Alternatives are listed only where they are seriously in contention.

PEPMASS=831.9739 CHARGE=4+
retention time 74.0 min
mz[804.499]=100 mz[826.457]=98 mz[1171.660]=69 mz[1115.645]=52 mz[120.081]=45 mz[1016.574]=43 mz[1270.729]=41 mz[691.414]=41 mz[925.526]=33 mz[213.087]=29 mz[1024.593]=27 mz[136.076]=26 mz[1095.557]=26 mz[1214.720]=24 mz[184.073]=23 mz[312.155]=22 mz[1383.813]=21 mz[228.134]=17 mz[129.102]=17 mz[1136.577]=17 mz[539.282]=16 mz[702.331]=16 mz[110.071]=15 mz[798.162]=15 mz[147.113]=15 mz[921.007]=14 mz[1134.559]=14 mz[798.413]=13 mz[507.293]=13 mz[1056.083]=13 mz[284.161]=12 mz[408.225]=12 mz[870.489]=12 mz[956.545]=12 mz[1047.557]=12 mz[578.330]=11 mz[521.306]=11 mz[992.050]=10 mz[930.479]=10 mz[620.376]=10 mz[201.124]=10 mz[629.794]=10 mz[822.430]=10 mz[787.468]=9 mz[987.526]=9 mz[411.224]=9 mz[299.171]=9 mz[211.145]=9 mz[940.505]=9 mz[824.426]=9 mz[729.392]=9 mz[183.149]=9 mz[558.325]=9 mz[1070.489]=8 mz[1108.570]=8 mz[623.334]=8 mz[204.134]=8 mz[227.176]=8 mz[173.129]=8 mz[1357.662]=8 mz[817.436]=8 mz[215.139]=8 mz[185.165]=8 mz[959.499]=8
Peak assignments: 147.113: y1; 204.134: y2; 826.457: y7; 925.526: y8; 1024.593: y9; 1171.660: y10; 1270.729: y11; 1383.813: y12; 870.489: y16 2+; 921.007: y17 2+; 956.545: y18 2+; 992.050: y19 2+; 1056.083: y20 2+; 211.145: b2; 521.306: b5; 620.376: b6; 691.414: b7; 804.499: b8; 1016.574: b10; 1115.645: b11; 1214.720: b12; 129.102: y1-H2O; 787.468: b8-NH3; 183.149: a2; 213.087: int(PD); 227.176: int(IL); 228.134: int(VQ); 299.171: int(VQA); 312.155: int(PDV); 408.225: int(PPNV); 411.224: int(PDVV); 507.293: int(PPNVV); 539.282: int(PDVVQ); 578.330: int(PPNVVA); 623.334: int(PHQFI); 110.071: H immonium; 120.081: F immonium
Best candidate: LPPNVVAIPDVVQAATGADILVFVVPHQFIGK 99%
Precursor mass error: +0.6 ppm | Share of listed intensity explained: 74% | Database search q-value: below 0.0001 | Protein's organism: Mus musculus | Residues whose order the peaks leave open: L1-P2, P3-V5, P9-D10, G17-I20, P26-I30

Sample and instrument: Organisms in this study: Homo sapiens and Mus musculus. Sample conditions: strain: C57BL/6; material: cerebellum; genotype: wild type; extract: whole tissue lysate (8 M urea); method: Orbitrap Exploris 480. Protein digestion was performed with trypsin. How were the ions fragmented? By HCD.